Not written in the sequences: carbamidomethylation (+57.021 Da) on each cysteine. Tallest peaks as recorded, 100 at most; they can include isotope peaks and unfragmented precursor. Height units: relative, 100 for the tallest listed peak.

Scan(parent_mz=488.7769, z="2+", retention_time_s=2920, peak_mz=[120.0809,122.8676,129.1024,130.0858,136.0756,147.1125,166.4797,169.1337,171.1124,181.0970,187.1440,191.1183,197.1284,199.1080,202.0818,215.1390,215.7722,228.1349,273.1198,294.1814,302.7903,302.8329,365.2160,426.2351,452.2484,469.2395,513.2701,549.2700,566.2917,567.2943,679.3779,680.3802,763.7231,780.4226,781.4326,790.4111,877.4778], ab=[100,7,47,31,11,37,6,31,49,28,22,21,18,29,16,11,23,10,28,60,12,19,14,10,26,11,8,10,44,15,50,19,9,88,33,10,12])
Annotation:
120.08 immonium F
780.42 y7
294.18 y2
679.38 y6
171.11 internal-PT-CO
129.10 y1-H2O
566.29 y5
147.11 y1
781.43 y7 isotope
130.09 y1-NH3
169.13 a2
199.11 internal-PT
273.12 internal-NSA
181.10 internal-PT-H2O
452.25 y4
187.14 internal-TL-CO
680.38 y6 isotope
197.13 b2
202.08 internal-NS
567.29 y5 isotope
365.22 y3
877.48 y8
215.14 internal-TL
549.27 y5-NH3
426.24 internal-PTLN
228.13 internal-LN
Candidate: VPTLNSAFK (99%)
Formula: C45H73N11O13
Monoisotopic mass: 975.5389 Da
Precursor mass error: +0.3 ppm
Bonds covered: 8 of 8
From protein: Peptidyl-prolyl cis-trans isomerase (fkpA, B4EYW5)
Position in protein: 31-39
Protein's organism: Proteus mirabilis

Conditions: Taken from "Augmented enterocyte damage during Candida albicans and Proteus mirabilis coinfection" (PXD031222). Organisms in this study: Candida albicans and Proteus mirabilis HI4320. Experimental condition: strain: HI4320; medium: KBM cell culture medium; treatment: none (unconditioned medium); time: 5 h. The peptides come from proteins digested with trypsin. Mass spectrometer: Q Exactive HF.